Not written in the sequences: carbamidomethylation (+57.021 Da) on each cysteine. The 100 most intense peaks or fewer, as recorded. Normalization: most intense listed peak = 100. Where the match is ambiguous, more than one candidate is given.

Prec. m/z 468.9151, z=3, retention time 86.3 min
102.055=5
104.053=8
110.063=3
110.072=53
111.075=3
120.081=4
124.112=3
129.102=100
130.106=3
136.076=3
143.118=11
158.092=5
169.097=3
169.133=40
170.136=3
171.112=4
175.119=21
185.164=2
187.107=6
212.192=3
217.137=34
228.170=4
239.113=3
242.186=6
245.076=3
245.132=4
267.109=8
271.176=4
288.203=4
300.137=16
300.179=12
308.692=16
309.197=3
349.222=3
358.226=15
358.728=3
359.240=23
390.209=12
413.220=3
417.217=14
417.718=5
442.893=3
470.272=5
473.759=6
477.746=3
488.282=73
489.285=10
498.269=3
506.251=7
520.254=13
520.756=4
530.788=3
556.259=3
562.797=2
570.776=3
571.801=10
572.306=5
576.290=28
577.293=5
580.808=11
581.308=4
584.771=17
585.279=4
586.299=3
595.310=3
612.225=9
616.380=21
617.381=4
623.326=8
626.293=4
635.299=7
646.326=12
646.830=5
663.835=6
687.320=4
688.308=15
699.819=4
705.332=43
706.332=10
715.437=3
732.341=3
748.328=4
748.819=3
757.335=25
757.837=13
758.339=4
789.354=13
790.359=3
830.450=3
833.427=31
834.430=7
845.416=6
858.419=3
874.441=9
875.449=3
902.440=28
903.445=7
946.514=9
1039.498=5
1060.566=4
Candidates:
  IMS[Formyl]VIKEWGTGR (probable, 85%)
  another sequence or form (outside chance, 15%)
Modified residues: formylation on S3; Precursor error: +0.2 ppm; Share of listed intensity explained: 30%; Protein match: Sarcoplasmic/endoplasmic reticulum calcium ATPase 1 (Atp2a1, Q8R429); Precursor neutral mass: 1403.723 Da; Residues whose order the peaks leave open: S3-V4, G9-G11
Peak labels:
E immonium: 102.055
M immonium: 104.053
y1-NH3+: 158.092
y1+: 175.119
a2+: 217.137
b2+: 245.132
y4+: 390.209
y7++: 417.217
y7++ iso1: 417.718
y8++: 473.759
y10-H2O++: 571.801
y10-H2O++ iso1: 572.306
y5+: 576.290
y5+ iso1: 577.293
y10++: 580.808
y10++ iso1: 581.308
y11++: 646.326
y11++ iso1: 646.830
y6-H2O+: 687.320
y6-NH3+: 688.308
y6+: 705.332
y6+ iso1: 706.332
y7+: 833.427
y7+ iso1: 834.430
y8+: 946.514

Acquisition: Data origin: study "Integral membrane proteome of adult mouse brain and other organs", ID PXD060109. Derived from Mus musculus. The sample: genotype: wild type; material: skeletal muscle; extract: integral membrane fraction (carbonate-extracted); time: adult. The peptides result from digestion with trypsin.